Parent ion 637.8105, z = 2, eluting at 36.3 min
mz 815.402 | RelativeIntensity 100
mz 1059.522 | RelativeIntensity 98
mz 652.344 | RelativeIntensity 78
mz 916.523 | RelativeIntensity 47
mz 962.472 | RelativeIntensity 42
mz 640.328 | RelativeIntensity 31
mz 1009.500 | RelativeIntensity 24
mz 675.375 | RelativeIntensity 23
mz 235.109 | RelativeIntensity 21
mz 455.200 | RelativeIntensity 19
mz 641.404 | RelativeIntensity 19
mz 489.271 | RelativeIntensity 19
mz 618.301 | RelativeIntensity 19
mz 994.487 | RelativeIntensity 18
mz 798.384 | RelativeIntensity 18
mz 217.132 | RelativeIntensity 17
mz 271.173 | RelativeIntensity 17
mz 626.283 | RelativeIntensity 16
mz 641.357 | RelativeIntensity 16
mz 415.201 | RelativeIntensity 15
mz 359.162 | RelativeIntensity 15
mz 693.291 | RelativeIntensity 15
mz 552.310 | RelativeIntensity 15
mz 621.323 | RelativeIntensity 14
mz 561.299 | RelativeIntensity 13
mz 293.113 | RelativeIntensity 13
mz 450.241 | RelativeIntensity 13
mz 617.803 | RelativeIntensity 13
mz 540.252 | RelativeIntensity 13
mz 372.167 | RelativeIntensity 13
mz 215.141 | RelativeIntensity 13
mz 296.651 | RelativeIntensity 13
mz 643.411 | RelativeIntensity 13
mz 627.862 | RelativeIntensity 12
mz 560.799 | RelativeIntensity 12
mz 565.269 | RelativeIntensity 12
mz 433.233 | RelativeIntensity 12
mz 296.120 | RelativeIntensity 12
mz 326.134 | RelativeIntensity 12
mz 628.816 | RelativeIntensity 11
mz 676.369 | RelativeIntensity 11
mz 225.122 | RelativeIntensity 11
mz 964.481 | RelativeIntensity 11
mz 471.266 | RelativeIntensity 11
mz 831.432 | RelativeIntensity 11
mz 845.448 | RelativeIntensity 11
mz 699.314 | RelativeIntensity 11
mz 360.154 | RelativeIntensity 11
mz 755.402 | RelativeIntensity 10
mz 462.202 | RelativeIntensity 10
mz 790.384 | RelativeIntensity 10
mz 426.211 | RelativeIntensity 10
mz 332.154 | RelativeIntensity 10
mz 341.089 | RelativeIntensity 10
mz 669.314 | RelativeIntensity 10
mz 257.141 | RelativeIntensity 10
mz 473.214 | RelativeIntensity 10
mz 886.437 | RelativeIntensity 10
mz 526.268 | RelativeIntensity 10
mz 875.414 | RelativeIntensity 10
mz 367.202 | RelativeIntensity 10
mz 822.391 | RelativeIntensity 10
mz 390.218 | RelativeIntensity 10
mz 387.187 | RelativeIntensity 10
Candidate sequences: {"QSPFYYQVSR": "confident"}
Calculated mass: 1273.6091 Da
Matched intensity: 34%
Measured neutral mass: 1273.606 Da
Order not shown by the fragments: Q1-S2, Q7-R10
Peak annotations:
mz 815.402 | RelativeIntensity 100 | id y6
mz 1059.522 | RelativeIntensity 98 | id y8
mz 652.344 | RelativeIntensity 78 | id y5
mz 916.523 | RelativeIntensity 47 | id unknown
mz 962.472 | RelativeIntensity 42 | id y7
mz 640.328 | RelativeIntensity 31 | id unknown
mz 1009.500 | RelativeIntensity 24 | id unknown
mz 675.375 | RelativeIntensity 23 | id unknown
mz 235.109 | RelativeIntensity 21 | id unknown
mz 455.200 | RelativeIntensity 19 | id unknown
mz 641.404 | RelativeIntensity 19 | id unknown
mz 489.271 | RelativeIntensity 19 | id y4
mz 618.301 | RelativeIntensity 19 | id unknown
mz 994.487 | RelativeIntensity 18 | id unknown
mz 798.384 | RelativeIntensity 18 | id y6-NH3
mz 217.132 | RelativeIntensity 17 | id unknown
mz 271.173 | RelativeIntensity 17 | id unknown
mz 626.283 | RelativeIntensity 16 | id unknown
mz 641.357 | RelativeIntensity 16 | id unknown
mz 415.201 | RelativeIntensity 15 | id unknown
mz 359.162 | RelativeIntensity 15 | id unknown
mz 693.291 | RelativeIntensity 15 | id unknown
mz 552.310 | RelativeIntensity 15 | id unknown
mz 621.323 | RelativeIntensity 14 | id unknown
mz 561.299 | RelativeIntensity 13 | id unknown
mz 293.113 | RelativeIntensity 13 | id unknown
mz 450.241 | RelativeIntensity 13 | id unknown
mz 617.803 | RelativeIntensity 13 | id unknown
mz 540.252 | RelativeIntensity 13 | id unknown
mz 372.167 | RelativeIntensity 13 | id unknown
mz 215.141 | RelativeIntensity 13 | id unknown
mz 296.651 | RelativeIntensity 13 | id unknown
mz 643.411 | RelativeIntensity 13 | id unknown
mz 627.862 | RelativeIntensity 12 | id unknown
mz 560.799 | RelativeIntensity 12 | id unknown
mz 565.269 | RelativeIntensity 12 | id y9-NH3(2+)
mz 433.233 | RelativeIntensity 12 | id unknown
mz 296.120 | RelativeIntensity 12 | id b3-NH3
mz 326.134 | RelativeIntensity 12 | id unknown
mz 628.816 | RelativeIntensity 11 | id unknown
mz 676.369 | RelativeIntensity 11 | id unknown
mz 225.122 | RelativeIntensity 11 | id unknown
mz 964.481 | RelativeIntensity 11 | id unknown
mz 471.266 | RelativeIntensity 11 | id y4-H2O
mz 831.432 | RelativeIntensity 11 | id unknown
mz 845.448 | RelativeIntensity 11 | id unknown
mz 699.314 | RelativeIntensity 11 | id int PFYYQ
mz 360.154 | RelativeIntensity 11 | id unknown
mz 755.402 | RelativeIntensity 10 | id unknown
mz 462.202 | RelativeIntensity 10 | id unknown
mz 790.384 | RelativeIntensity 10 | id unknown
mz 426.211 | RelativeIntensity 10 | id unknown
mz 332.154 | RelativeIntensity 10 | id unknown
mz 341.089 | RelativeIntensity 10 | id unknown
mz 669.314 | RelativeIntensity 10 | id unknown
mz 257.141 | RelativeIntensity 10 | id unknown
mz 473.214 | RelativeIntensity 10 | id unknown
mz 886.437 | RelativeIntensity 10 | id unknown
mz 526.268 | RelativeIntensity 10 | id unknown
mz 875.414 | RelativeIntensity 10 | id unknown
mz 367.202 | RelativeIntensity 10 | id unknown
mz 822.391 | RelativeIntensity 10 | id unknown
mz 390.218 | RelativeIntensity 10 | id unknown
mz 387.187 | RelativeIntensity 10 | id unknown

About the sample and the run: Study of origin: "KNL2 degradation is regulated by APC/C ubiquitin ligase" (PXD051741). The sample was sourced from Arabidopsis thaliana. The study asks how the kinetochore protein KNL2 is degraded in Arabidopsis and tests the role of the APC/C ubiquitin ligase. Tagged KNL2 was affinity-purified from Arabidopsis suspension cells, and the co-purified proteins were identified by gel-based LC-MS/MS to find interaction partners, including ubiquitin-pathway proteins. Sample details: extract: IgG bead affinity purification, in-gel tryptic digest. Proteolysis: trypsin. MS/MS acquired on maXis.